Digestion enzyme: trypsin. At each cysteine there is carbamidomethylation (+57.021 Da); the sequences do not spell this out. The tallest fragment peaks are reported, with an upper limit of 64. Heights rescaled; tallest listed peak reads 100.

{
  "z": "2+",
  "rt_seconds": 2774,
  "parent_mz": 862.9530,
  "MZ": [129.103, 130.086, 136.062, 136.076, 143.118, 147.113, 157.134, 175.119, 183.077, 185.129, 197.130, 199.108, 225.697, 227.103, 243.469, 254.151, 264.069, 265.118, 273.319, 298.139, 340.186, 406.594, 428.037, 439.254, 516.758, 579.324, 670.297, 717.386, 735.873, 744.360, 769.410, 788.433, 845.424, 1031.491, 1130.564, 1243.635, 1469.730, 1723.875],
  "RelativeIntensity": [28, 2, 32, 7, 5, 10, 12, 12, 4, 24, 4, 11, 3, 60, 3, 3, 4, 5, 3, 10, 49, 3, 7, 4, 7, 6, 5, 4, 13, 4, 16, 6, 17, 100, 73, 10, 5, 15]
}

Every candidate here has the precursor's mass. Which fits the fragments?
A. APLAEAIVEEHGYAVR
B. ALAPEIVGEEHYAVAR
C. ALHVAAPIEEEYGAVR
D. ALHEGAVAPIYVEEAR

B fits best. Matches (b and y ions) = 2 for A, 8 for B, 2 for C and 2 for D.

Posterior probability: 99%
Peak labels: 175.119 y1, 579.324 y5, 845.424 y7, 1031.491 y9, 1130.564 y10, 1243.635 y11, 1469.730 y13, 185.129 b2, 157.134 a2, 199.108 internal PE-CO, 227.103 internal PE, 298.139 internal APE, 340.186 internal PEI, 439.254 internal PEIV, 136.076 imm(Y)